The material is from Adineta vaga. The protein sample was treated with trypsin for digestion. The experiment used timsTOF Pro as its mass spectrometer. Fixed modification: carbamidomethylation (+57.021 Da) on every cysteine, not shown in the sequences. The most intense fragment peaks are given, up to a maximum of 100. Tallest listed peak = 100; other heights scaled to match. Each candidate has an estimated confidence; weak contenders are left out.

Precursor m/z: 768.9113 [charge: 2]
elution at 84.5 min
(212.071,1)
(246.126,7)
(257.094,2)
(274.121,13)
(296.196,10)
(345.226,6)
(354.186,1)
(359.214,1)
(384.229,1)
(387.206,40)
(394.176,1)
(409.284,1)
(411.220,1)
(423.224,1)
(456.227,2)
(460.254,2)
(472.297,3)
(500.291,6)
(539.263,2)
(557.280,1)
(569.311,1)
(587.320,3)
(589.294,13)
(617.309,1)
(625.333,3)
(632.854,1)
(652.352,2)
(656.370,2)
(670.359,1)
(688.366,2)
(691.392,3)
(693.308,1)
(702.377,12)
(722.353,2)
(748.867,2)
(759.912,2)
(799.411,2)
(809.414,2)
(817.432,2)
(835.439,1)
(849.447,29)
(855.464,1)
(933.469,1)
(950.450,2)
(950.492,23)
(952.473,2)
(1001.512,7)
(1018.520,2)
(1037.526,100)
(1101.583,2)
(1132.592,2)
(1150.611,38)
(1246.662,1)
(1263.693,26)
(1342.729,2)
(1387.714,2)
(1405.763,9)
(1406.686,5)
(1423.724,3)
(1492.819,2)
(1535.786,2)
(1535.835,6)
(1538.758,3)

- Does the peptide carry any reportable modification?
  Negative.

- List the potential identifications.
  LCLISTFIEDGIR (secure)

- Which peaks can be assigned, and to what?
  y9 = 1037.526, b3 = 387.206, y10 = 1150.611, y7 = 849.447, y11 = 1263.693, y8 = 950.492, b2 = 274.121, y5 = 589.294, y6 = 702.377, a2 = 246.126, y3 = 345.226, b4 = 500.291, y12-NH3 = 1406.686, a4 = 472.297, y12 = 1423.724, b5 = 587.320, y10-H2O = 1132.592, b6 = 688.366, y4 = 460.254, b7-H2O = 817.432, b6-H2O = 670.359, b5-H2O = 569.311, b7 = 835.439, y11-NH3 = 1246.662, a3 = 359.214, y8-NH3 = 933.469

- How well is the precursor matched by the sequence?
  With a calculated m/z of 768.9082, the error comes to +4.1 ppm.

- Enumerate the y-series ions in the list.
  y3, y4, y5, y6, y7, y8, y9, y10, y11 and y12.

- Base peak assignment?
  Peak m/z 1037.526 -> y9: the last 9 residues (STFIEDGIR), charge 1+.

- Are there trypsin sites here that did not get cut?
  None were missed.